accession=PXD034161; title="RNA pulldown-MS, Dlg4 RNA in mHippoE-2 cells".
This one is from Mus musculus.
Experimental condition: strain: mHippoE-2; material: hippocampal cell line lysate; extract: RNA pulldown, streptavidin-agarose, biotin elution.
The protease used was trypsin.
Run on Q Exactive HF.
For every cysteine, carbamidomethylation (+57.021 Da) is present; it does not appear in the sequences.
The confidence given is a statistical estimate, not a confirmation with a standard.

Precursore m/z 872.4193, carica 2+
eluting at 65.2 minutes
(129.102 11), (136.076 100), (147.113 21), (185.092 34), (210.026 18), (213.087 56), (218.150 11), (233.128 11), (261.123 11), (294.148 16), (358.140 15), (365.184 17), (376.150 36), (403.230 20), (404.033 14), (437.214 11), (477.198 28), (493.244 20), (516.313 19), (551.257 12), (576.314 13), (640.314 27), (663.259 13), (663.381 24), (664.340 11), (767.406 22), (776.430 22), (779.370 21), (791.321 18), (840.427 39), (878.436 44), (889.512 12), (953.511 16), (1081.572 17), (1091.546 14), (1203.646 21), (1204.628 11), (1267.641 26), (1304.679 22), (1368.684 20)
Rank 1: DPYTGEQISLFQAM(+15.99)K [0.99]
Chemical formula: C77H118N18O26S; Share of listed intensity explained: 70%; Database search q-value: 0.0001; Taxon: Mus musculus; Stretches of unproven order: D1-P2, G5-E6, S9-L10
Ion assignments:
(129.102 11) y1-H2O, (136.076 100) immonium Y, (147.113 21) y1, (185.092 34) a2, (210.026 18) ?, (213.087 56) b2, (218.150 11) ?, (233.128 11) int PY-CO, (261.123 11) int PY, (294.148 16) y2, (358.140 15) b3-H2O, (365.184 17) y3, (376.150 36) b3, (403.230 20) ?, (404.033 14) ?, (437.214 11) ?, (477.198 28) b4, (493.244 20) y4, (516.313 19) ?, (551.257 12) ?, (576.314 13) y5-CH4SO, (640.314 27) y5, (663.259 13) b6, (663.381 24) ?, (664.340 11) ?, (767.406 22) ?, (776.430 22) y7-CH4SO, (779.370 21) ?, (791.321 18) b7, (840.427 39) y7, (878.436 44) ?, (889.512 12) y8-CH4SO, (953.511 16) y8, (1081.572 17) y9, (1091.546 14) ?, (1203.646 21) ?, (1204.628 11) ?, (1267.641 26) y11, (1304.679 22) y12-CH4SO, (1368.684 20) y12